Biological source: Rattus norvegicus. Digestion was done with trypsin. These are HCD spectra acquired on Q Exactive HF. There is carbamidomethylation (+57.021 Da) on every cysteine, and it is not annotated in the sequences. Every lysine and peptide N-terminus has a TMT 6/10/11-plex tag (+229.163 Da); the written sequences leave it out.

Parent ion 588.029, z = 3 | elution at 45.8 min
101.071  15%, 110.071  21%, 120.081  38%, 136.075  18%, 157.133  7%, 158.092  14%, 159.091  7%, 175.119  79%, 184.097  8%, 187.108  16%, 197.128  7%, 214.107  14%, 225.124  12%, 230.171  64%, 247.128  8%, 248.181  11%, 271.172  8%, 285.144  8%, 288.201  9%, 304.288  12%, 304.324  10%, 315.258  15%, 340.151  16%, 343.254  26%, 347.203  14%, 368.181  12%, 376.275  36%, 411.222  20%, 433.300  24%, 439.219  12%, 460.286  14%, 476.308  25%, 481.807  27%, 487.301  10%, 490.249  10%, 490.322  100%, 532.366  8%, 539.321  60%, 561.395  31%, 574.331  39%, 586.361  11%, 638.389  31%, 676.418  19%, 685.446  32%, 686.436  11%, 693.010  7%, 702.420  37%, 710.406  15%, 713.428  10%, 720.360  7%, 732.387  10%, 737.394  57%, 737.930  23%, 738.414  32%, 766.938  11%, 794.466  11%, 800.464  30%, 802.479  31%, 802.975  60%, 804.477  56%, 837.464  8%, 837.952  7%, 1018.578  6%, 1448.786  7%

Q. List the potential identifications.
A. IKFDDVVQAIR [0.98]

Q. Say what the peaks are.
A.
101.071  Imm-Q
120.081  Imm-F
158.092  y1-NH3+
175.119  y1+
230.171  intact tag
271.172  y2-NH3+
288.201  y2+
315.258  a1+
343.254  b1+
481.807  b4++
487.301  y4+
539.321  b5++
586.361  y5+
638.389  b7++
685.446  y6+
702.420  b8++
710.406  y10++
737.930  b9++
794.466  b10++
800.464  y7+